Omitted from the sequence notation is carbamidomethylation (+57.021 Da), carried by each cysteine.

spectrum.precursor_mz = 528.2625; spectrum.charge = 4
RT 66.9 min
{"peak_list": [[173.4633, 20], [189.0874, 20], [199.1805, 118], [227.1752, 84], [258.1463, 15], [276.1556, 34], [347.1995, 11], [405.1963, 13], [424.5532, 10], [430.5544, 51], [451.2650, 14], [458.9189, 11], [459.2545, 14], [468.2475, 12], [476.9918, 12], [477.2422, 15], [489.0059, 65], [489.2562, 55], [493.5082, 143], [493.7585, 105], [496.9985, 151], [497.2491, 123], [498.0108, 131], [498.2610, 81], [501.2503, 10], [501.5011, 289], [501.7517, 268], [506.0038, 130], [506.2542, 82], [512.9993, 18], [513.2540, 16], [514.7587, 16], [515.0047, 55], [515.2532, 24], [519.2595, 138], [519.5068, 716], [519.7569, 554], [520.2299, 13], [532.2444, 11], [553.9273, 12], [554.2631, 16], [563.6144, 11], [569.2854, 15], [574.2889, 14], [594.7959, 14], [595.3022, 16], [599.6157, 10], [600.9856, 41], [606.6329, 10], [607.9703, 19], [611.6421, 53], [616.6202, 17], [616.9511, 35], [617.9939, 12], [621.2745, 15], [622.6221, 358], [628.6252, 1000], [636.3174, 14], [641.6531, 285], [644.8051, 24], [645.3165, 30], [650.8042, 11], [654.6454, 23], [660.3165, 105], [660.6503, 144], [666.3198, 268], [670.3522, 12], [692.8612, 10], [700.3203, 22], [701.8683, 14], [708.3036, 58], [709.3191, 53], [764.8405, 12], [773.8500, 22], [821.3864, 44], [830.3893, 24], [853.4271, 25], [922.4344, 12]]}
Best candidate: LLSHLEETQHTISTDEEK [firm, 99%]
Modifications: none | Molecular formula: C89H144N24O35 | Monoisotopic mass: 2109.0226 Da | Backbone bonds with an ion: 14 of 17 | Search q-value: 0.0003 | Neutral mass: 2109.021 Da | Residues whose order the peaks leave open: T8-H10, E17-K18
Fragment annotation:
| m/z | ion |
|---|---|
| 276.16 | y2 +EK |
| 405.20 | y3 +E |
| 520.23 | y4 +D |
| 621.27 | y5 +T |
| 708.30 | y6 +S |
| 821.39 | y7 +I |
| 922.43 | y8 +T |
| 644.81 | y11^2+ +TQH |
| 709.32 | y12^2+ +E |
| 773.85 | y13^2+ +E |
| 830.39 | y14^2+ +L |
| 553.93 | y14^3+ |
| 599.62 | y15^3+ +H |
| 628.63 | y16^3+ +S |
| 666.32 | y17^3+ +L |
| 227.18 | b2 +LL |
| 451.27 | b4 +SH |
| 347.20 | b6^2+ +LE |
| 594.80 | b10^2+ |
| 430.55 | b11^3+ +T |
| 701.87 | b12^2+ +I |
| 468.25 | b12^3+ |
| 853.43 | b15^2+ +STD |
| 569.29 | b15^3+ |
| 258.15 | y2-H2O |
| 700.32 | y12-H2O^2+ |
| 764.84 | y13-H2O^2+ |
| 636.32 | b11-H2O^2+ |
| 692.86 | b12-H2O^2+ |
| 199.18 | a2 |
| 554.26 | y14^3+ iso1 |
| 595.30 | b10^2+ iso1 |

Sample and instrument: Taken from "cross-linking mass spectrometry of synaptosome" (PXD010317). Sample organism: Mus musculus. Recorded for this sample: run type: fraction series; strain: C57BL/6; material: hippocampus; extract: synaptosome fraction; treatment: DSSO cross-linking; fraction: SCX fraction 17. The proteins underwent trypsin digestion. Fragmentation was carried out by CID, with LTQ Orbitrap Elite as the instrument.